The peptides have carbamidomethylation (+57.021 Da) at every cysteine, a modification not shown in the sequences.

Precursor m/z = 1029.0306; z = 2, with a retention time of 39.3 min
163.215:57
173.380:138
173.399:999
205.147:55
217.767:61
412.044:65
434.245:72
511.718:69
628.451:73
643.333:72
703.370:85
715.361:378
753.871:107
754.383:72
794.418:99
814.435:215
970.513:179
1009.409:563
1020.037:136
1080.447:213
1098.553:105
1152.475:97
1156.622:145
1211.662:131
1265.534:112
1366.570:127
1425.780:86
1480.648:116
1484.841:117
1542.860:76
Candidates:
1. LNAEGFDVIQGVVPDDLQK, probable
Modified residues: none
Explained intensity: 23%
Bond coverage: 5 of 18
From protein: D-inositol-3-phosphate glycosyltransferase (mshA5, A0A0D8FYD9)
Observed mass: 2056.047 Da
Order not shown by the fragments: L1-F6, D7-V8, I9-Q10, G11-V12, P14-K19
Peak identities: 715.361 is y6, 814.435 is y7, 970.513 is y9, 1020.037 is p-H2O^2, 1211.662 is y11, 1425.780 is y13

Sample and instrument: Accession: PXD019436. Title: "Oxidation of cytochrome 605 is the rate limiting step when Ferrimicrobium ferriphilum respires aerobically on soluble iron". Organism(s): Ferrimicrobium acidiphilum DSM 19497. The sample: run type: fraction series; strain: DSM 19497; material: cells; fraction: basic reverse phase fraction 10. Peptides were generated by digestion with trypsin. Note that the data were acquired on Orbitrap Fusion with HCD fragmentation.